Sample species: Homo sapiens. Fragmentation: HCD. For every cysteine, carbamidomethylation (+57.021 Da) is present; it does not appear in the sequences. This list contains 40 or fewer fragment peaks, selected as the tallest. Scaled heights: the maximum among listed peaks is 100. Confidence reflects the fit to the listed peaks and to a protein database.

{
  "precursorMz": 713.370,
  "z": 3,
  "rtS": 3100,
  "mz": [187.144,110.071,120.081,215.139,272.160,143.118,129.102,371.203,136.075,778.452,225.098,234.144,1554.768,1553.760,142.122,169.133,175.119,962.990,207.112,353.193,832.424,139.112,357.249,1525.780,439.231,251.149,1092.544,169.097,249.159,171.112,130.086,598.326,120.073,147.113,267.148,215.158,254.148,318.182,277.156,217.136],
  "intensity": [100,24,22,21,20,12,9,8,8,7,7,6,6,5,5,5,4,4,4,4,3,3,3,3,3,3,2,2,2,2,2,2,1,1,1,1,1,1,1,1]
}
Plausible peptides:
1) TLGLFFQIRDDYANLHSK [probable]
Mods: none
Chemical formula: C98H148N26O28
Explained intensity: 80%
Source protein: Geranylgeranyl pyrophosphate synthase (GGPS1, O95749)
Residues: 179-196
Observed mass: 2137.088 Da
Ion assignments:
  110.071 immonium H
  120.081 immonium F
  129.102 y1-H2O
  130.086 y1-NH3
  136.075 immonium Y
  143.118 internal LG-CO
  147.113 y1
  171.112 internal LG
  187.144 a2
  215.139 b2
  225.098 internal HS
  234.144 y2
  251.149 internal LH
  254.148 b3-H2O
  272.160 b3
  318.182 internal GLF
  353.193 y3-H2O
  371.203 y3
  598.326 y5
  832.424 y7